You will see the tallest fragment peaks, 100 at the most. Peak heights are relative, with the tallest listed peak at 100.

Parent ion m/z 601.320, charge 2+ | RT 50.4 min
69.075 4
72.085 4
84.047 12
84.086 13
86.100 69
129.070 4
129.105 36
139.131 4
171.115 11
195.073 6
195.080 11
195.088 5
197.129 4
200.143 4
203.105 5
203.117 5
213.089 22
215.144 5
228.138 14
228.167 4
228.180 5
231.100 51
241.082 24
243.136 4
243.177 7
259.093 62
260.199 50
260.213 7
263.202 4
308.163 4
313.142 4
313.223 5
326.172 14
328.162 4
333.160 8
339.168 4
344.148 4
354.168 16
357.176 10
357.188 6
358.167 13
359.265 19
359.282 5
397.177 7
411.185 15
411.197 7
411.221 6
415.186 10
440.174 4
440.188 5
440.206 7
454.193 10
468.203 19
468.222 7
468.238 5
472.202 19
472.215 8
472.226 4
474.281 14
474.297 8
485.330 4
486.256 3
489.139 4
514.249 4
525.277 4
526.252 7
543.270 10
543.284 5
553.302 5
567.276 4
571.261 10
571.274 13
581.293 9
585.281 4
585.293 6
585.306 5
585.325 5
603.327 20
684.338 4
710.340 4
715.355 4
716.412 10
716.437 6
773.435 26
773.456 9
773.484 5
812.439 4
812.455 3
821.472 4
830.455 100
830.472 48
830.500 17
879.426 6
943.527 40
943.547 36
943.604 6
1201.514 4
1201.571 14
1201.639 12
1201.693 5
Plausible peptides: {"EEIGGLEDVKL": "very strong"}
Elemental formula: C52H88N12O20 | Monoisotopic mass: 1200.6238 Da | Matched intensity: 41% | Bond coverage: 8 of 10 | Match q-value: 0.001 | Precursor neutral mass: 1200.625 Da | Order not fixed by the main ion series: K10-L11
Annotated peaks: 231.100 [a2+], 241.082 [b2-H2O+], 259.093 [b2+], 260.199 [y2+], 344.148 [internal EDV], 354.168 [b3-H2O+], 357.176 [internal EIGG], 359.265 [y3+], 411.185 [b4-H2O+], 468.203 [b5-H2O+], 474.297 [y4+], 581.293 [b6-H2O+], 585.325 [y5-H2O+], 603.327 [y5+], 710.340 [b7-H2O+], 716.412 [y6+], 773.435 [y7+], 812.455 [y8-H2O+], 830.455 [y8+], 943.547 [y9+]

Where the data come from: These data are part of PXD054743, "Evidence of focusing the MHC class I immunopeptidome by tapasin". Sample from Homo sapiens. The sample: strain: LCL 721.220; material: B-lymphoblast cell line; genotype: HLA-B*44:05 with tapasin; extract: MHC class I immunoaffinity purified peptides, acid eluted; fraction: 2. No protease step here; the peptides were measured undigested. The instrument in this experiment was TripleTOF 5600.